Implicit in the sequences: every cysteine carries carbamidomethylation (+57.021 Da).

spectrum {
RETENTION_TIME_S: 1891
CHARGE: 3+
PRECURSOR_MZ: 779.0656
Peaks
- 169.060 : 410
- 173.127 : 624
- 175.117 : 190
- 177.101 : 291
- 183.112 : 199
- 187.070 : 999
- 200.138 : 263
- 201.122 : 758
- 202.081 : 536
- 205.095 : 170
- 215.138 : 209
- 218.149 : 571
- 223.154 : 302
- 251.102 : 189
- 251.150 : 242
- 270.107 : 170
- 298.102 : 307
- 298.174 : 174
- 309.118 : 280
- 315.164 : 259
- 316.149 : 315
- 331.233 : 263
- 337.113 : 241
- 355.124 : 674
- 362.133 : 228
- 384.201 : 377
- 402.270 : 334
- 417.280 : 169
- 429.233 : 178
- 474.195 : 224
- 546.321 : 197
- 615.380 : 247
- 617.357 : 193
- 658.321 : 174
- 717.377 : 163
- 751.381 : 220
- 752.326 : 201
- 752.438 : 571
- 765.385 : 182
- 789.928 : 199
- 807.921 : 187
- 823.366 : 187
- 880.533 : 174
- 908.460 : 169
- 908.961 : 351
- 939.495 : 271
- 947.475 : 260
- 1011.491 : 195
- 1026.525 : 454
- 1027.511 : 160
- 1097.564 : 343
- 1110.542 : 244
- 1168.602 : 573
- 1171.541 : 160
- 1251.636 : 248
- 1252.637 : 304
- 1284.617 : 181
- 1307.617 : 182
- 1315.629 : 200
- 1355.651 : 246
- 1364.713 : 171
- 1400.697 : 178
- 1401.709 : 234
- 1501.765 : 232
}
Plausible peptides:
#1 ISLDYTLTLM(+15.99)AASGHQAEAAKK: 95%
PTMs: oxidation on M10
Formula: C101H167N27O34S
Monoisotopic mass: 2334.1889 Da
Share of listed intensity explained: 31%
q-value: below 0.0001
Organism: Flavobacterium johnsoniae
Precursor neutral mass: 2334.175 Da
Residues whose order the peaks leave open: I1-S2, Y5-L7, T8-L9, G14-Q16, A19-K22
Marked peaks:
417.280	y4
546.321	y5
617.357	y6
939.495	y9
1026.525	y10
1097.564	y11
1168.602	y12
1315.629	y13
658.321	y13^2+
765.385	y15^2+
1011.491	y19^2+
201.122	b2
429.233	b4
1251.636	y13-64
1364.713	y14-64
183.112	b2-18
173.127	a2
316.149	internal-SLD
1252.637	y13-64 M+1
Another precursor seems to contribute: EGEGFSNLTDEEFKHNVALAK, charge 3, m/z 779.04; its peaks: b2 187.070, y2 218.149, y3 331.233, y4 402.270, y6 615.380, y7 752.438, y8 880.533, y13 1501.765

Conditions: This one is from Flavobacterium johnsoniae UW101. The sample: strain: UW101; material: soluble fraction; extract: SDS-PAGE gel bands, trypsin digest. The digesting enzyme was trypsin. MS used: Orbitrap Fusion Lumos.